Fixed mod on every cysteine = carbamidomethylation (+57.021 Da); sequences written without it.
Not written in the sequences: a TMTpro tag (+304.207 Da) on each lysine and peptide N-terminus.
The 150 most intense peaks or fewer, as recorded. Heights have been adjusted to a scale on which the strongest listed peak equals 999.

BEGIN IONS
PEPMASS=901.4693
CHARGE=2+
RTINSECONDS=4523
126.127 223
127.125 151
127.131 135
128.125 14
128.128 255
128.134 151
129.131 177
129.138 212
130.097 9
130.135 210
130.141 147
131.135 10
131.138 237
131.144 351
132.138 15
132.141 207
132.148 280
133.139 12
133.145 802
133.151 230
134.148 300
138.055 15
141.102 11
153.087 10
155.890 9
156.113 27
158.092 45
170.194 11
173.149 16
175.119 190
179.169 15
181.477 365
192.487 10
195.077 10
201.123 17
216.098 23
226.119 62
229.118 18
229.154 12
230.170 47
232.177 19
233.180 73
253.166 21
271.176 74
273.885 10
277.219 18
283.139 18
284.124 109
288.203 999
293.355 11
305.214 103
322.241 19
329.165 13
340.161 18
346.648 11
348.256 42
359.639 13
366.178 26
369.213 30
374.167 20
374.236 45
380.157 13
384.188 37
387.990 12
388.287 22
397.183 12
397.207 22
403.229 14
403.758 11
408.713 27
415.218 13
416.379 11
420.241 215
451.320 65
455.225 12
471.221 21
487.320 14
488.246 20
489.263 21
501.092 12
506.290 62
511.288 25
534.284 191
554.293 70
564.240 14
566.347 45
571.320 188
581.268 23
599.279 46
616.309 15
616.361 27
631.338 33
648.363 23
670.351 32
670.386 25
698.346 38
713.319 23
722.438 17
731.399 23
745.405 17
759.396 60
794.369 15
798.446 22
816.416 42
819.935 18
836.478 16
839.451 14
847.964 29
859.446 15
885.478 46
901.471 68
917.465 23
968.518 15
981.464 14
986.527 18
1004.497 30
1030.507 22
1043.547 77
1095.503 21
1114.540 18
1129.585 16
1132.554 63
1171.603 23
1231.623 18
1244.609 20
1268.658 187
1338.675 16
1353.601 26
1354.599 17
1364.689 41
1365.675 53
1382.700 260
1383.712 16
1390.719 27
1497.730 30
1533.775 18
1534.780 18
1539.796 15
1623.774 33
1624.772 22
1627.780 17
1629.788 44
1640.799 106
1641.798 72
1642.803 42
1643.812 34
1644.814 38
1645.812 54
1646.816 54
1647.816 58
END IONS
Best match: DNPQGTSQVPADLR (near certain, 99%)
Elemental formula: C69[13C]7H125N21[15N]2O27
Share of listed intensity explained: 77%
Bonds covered: 12 of 13
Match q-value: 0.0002
From protein: Guanylate cyclase soluble subunit alpha-2 (Gucy1a2, F8VQK3)
Species: Mus musculus
Interpreted peaks:
175.119,y1
288.203,y2
403.229,y3
571.320,y5
670.386,y6
798.446,y7
885.478,y8
986.527,y9
1043.547,y10
1171.603,y11
1268.658,y12
1382.700,y13
420.241,b1
534.284,b2
631.338,b3
759.396,b4
816.416,b5
917.465,b6
1004.497,b7
1132.554,b8
1231.623,b9
158.092,y1-NH3
271.176,y2-NH3
554.293,y5-NH3
968.518,y9-H2O
1364.689,y13-H2O
1365.675,y13-NH3
1114.540,b8-H2O
506.290,a2
731.399,a4
901.471,precursor++
201.123,int(DL-CO)
216.098,int(SQ)
226.119,int(PQ)
229.118,int(DL)
283.139,int(PQG)
284.124,int(PAD)
340.161,int(NPQ)
374.167,int(QGTS)
384.188,int(PQGT)
397.183,int(NPQG)
397.207,int(PADL)
471.221,int(PQGTS)
599.279,int(PQGTSQ)
305.214,tag ion
126.127,reporter ion
127.125,reporter ion
127.131,reporter ion
128.125,reporter ion
128.128,reporter ion
128.134,reporter ion
129.131,reporter ion
129.138,reporter ion
130.135,reporter ion
130.141,reporter ion
131.135,reporter ion
131.138,reporter ion
131.144,reporter ion
132.138,reporter ion
132.141,reporter ion
132.148,reporter ion
133.139,reporter ion
133.145,reporter ion
133.151,reporter ion
134.148,reporter ion
1383.712,y13 13C

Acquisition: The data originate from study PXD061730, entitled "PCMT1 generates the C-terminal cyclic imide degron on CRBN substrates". Species listed for the study: Homo sapiens and Mus musculus. The study tests whether the enzyme PCMT1 forms the C-terminal cyclic imide degron recognised by cereblon (CRBN), and how PCMT1 and CRBN regulate substrates such as GLUL and PPA1. The deposited runs are high-pH fractions of one TMT-multiplexed proteome of hippocampus from wild-type and Crbn knockout mice, with 4 mice per genotype. Proteins were proteolysed with trypsin. Instrument used: Orbitrap Eclipse. Fragmentation used: HCD.